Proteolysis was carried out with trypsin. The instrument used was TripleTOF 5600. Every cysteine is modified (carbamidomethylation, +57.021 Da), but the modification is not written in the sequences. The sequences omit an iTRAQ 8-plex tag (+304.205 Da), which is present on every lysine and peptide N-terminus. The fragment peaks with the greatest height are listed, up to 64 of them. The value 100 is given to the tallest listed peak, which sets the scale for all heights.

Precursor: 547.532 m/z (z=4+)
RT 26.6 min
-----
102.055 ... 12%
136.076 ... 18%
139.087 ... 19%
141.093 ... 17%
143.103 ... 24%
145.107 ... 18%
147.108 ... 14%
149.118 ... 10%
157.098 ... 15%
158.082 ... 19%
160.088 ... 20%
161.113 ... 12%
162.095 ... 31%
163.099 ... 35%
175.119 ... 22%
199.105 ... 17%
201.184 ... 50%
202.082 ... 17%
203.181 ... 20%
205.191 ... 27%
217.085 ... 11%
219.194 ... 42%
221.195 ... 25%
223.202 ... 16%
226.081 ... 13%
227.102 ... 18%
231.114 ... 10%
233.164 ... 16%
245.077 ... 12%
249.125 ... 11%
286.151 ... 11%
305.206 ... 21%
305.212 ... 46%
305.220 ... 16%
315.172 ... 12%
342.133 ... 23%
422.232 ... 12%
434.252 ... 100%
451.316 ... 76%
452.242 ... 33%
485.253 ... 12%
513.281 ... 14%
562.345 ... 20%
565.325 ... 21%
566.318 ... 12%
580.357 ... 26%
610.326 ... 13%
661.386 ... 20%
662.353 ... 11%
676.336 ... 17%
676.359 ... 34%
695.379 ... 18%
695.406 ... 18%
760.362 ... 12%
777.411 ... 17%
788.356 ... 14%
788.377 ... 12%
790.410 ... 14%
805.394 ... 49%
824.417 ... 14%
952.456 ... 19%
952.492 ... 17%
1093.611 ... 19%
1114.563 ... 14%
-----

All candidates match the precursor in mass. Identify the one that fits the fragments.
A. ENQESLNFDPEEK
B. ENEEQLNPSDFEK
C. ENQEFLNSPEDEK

C: ENQEFLNSPEDEK.

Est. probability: 0.99
Ion assignments:
b1: 434.252
y1: 451.316
b4: 805.394
intact tag: 305.212
b3: 676.359
y5-H2O^2: 452.242
y2: 580.357
y2-H2O: 562.345
b5: 952.456
y3: 695.379
y4: 824.417
b4-NH3: 788.377
immonium E: 102.055